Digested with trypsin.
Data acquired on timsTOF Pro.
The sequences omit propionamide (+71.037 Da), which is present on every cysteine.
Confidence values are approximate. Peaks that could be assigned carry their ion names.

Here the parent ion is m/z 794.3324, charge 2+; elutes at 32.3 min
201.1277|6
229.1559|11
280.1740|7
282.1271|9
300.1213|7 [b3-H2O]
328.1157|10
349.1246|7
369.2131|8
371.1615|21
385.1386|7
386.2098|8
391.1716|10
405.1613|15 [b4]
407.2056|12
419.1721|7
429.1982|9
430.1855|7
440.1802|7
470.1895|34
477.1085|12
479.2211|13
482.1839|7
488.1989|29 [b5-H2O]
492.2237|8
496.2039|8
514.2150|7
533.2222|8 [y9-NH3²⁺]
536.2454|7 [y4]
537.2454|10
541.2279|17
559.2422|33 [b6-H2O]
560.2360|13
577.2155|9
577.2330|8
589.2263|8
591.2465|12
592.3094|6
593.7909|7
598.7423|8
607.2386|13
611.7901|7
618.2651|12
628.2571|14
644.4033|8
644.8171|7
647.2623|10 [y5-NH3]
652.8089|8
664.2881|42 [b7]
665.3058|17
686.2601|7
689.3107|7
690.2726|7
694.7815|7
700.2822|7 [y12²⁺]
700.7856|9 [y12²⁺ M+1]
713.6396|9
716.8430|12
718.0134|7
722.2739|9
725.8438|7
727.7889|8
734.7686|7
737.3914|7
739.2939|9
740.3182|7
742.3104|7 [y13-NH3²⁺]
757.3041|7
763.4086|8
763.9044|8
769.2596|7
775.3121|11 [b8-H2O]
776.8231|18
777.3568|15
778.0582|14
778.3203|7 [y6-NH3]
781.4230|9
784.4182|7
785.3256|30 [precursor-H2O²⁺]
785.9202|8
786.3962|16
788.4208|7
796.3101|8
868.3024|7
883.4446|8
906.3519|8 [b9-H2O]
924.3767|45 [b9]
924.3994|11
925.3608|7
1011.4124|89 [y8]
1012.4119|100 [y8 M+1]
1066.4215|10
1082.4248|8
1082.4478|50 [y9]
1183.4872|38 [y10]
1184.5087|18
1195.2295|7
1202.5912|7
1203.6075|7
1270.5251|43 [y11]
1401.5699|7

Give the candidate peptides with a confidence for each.
STESTASEMQEEMK - 99%